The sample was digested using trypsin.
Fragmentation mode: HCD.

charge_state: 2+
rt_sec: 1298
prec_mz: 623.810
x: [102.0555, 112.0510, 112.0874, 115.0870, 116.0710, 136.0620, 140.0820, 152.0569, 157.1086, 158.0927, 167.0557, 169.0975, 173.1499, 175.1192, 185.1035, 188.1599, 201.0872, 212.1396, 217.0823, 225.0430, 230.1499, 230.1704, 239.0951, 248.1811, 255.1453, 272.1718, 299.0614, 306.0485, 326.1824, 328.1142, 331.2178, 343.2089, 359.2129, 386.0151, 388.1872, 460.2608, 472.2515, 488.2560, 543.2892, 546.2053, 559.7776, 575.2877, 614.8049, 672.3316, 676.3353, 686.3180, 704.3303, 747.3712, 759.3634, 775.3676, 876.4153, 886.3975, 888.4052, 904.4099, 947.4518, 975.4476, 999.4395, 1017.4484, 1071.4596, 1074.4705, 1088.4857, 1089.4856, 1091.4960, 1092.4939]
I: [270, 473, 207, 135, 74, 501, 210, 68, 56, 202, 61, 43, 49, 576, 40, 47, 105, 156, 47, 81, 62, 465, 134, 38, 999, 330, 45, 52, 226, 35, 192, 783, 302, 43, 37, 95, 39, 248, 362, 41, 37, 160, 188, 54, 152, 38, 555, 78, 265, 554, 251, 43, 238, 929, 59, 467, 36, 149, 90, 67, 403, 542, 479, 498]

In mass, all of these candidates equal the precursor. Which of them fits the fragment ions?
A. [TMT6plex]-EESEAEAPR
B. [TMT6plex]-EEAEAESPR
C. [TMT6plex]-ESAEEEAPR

A fits best. Ion matches (b and y): 15 for A, 7 for B and 9 for C.

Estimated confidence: very high, 99%
What each peak is:
imm. E	102.0555
imm. R-NH3	112.0874
y1-H2O	157.1086
y1-NH3	158.0927
int AP	169.0975
y1	175.1192
int EA	201.0872
int ES	217.0823
intact tag	230.1704
y2-NH3	255.1453
y2	272.1718
y3-NH3	326.1824
a1	331.2178
y3	343.2089
b1	359.2129
a2	460.2608
y4	472.2515
b2	488.2560
y5	543.2892
b3	575.2877
precursor-H2O^2	614.8049
y6	672.3316
a4	676.3353
b4-H2O	686.3180
b4	704.3303
a5	747.3712
y7	759.3634
b5	775.3676
a6	876.4153
b6-H2O	886.3975
y8	888.4052
b6	904.4099
a7	947.4518
b7	975.4476